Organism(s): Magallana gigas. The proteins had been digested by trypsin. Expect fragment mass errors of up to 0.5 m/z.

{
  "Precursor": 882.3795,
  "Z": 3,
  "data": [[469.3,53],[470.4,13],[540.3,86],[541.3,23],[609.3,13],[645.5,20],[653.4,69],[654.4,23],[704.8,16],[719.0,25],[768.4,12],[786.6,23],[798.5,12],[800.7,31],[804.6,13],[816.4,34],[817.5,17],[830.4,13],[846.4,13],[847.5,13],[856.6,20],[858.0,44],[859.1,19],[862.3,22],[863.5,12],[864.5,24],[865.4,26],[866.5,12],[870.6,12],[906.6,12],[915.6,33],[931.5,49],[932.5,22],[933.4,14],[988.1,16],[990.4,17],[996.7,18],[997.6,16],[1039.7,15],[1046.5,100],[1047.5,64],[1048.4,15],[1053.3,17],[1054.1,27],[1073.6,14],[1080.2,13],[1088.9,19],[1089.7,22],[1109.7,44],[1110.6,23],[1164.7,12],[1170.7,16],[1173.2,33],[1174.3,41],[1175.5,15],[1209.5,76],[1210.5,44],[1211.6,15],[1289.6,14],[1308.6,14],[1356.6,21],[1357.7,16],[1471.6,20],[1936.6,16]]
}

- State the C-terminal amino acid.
  Arginine (R)

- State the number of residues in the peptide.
  Length: 21 residues.

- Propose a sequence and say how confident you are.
  1. WLKPTGDC[Carbamidomethyl]DTDFYDDYLAYMR | 99%

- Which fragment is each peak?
  469.3: y3, 470.4: y3 13C, 540.3: y4, 541.3: y4 13C, 609.3: b5-NH3, 645.5: b11²⁺, 653.4: y5, 654.4: y5 13C, 719.0: b12²⁺, 798.5: b7, 800.7: b13²⁺, 816.4: y6, 817.5: y6 13C, 858.0: b14²⁺, 915.6: b15²⁺, 931.5: y7, 932.5: y7 13C, 988.1: b16-H2O²⁺, 996.7: b16²⁺, 1046.5: y8, 1047.5: y8 13C, 1053.3: b17²⁺, 1073.6: b9, 1080.2: b18-H2O²⁺, 1088.9: b18²⁺, 1109.7: y18²⁺, 1164.7: y19-H2O²⁺, 1170.7: b19²⁺, 1173.2: y19²⁺, 1209.5: y9, 1210.5: y9 13C, 1289.6: b11, 1356.6: y10, 1357.7: y10 13C, 1471.6: y11

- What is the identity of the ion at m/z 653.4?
  The ion observed at m/z 653.4 is y5. It represents the last 5 residues (LAYMR), charge 1+.

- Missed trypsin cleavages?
  Count: 0.